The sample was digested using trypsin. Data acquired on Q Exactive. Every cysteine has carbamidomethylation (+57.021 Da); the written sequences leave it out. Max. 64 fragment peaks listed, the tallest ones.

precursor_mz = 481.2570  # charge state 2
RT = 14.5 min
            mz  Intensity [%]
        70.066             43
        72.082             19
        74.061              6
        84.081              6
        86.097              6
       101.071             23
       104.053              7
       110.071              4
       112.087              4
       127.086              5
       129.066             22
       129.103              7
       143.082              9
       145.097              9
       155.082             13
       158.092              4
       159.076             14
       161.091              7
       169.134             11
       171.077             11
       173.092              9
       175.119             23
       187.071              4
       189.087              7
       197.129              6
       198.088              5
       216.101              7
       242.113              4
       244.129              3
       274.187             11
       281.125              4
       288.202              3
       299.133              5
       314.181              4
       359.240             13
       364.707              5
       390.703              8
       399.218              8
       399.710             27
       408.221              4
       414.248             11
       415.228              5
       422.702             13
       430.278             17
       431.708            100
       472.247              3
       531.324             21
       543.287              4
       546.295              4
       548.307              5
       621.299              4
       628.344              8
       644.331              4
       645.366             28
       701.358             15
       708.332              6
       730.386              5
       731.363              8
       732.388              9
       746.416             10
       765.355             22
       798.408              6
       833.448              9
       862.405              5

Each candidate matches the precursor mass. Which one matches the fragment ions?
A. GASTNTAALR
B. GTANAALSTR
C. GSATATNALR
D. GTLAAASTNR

Option A: GASTNTAALR.

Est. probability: 0.99
Fragment assignments:
y6: 645.366
y1: 175.119
a2: 101.071
b2: 129.066
y5: 531.324
y4: 430.278
y3: 359.240
y7: 746.416
y8: 833.448
y6-NH3: 628.344
b3: 216.101
immonium L/I: 86.097
immonium T: 74.061
b3-H2O: 198.088
b4-H2O: 299.133
y7-H2O++: 364.707
immonium R-NH3: 112.087
y8-H2O++: 408.221
y6-H2O++: 314.181
y1-NH3: 158.092
int TAA: 244.129
prec-H2O++: 472.247
y2: 288.202
Apparently also in the isolation window: VPGSAM(ox)EVR [z=2] - b2 197.129, y2 274.187, y5 621.299, y6 708.332, y7 765.355, y8 862.405